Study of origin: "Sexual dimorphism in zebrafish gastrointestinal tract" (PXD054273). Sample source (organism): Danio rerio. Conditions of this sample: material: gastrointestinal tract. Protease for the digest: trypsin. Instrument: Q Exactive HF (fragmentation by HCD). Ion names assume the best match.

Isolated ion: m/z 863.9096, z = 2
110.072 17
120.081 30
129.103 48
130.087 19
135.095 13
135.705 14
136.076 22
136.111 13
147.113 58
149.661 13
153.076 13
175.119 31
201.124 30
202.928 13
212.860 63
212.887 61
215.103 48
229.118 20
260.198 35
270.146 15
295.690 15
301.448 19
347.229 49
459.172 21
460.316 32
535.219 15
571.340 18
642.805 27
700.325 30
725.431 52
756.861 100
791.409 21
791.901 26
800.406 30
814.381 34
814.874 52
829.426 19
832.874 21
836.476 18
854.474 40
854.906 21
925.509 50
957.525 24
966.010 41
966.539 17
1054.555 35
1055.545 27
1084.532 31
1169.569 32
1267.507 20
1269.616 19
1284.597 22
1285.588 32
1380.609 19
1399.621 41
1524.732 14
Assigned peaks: 110.072 -> immonium H | 129.103 -> y1-H2O | 130.087 -> y1-NH3 | 147.113 -> y1 | 201.124 -> int LS | 215.103 -> b2 | 229.118 -> int DL | 260.198 -> y2 | 347.229 -> y3 | 459.172 -> int DLDD | 460.316 -> y4 | 571.340 -> y5-NH3 | 642.805 -> y11²⁺ | 700.325 -> y12²⁺ | 725.431 -> y6 | 756.861 -> y13²⁺ | 814.381 -> y14²⁺ | 836.476 -> y7-H2O | 854.474 -> y7 | 854.906 -> precursor-H2O²⁺ | 925.509 -> y8 | 1054.555 -> y9 | 1169.569 -> y10 | 1267.507 -> b11 | 1284.597 -> y11 | 1380.609 -> b12 | 1399.621 -> y12
Top hit: VDLDDDEAEHQLSLK
Probability: 0.99
Modifications: none | Elemental formula: C72H115N19O30 | Monoisotopic mass: 1725.8057 Da | Mass error: -0.6 ppm | Cleavages seen: 13 of 14 | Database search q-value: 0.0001 | Organism: Danio rerio | Measured neutral mass: 1725.805 Da